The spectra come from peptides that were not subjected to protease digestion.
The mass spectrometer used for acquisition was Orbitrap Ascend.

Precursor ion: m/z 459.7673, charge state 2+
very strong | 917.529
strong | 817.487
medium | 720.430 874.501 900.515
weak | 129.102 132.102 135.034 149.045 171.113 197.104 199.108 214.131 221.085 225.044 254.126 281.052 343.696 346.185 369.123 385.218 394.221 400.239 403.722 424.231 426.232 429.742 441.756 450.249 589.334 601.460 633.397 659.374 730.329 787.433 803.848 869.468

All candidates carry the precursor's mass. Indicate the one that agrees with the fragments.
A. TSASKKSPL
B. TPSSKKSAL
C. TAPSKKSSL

B - TPSSKKSAL.

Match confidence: high
Interpreted peaks: y8 817.487; y7 720.430; a2 171.113; y8-18^2+ 400.239; b2 199.108; y6 633.397; b8 787.433; y1 132.102; b8-18^2+ 385.218; b8^2+ 394.221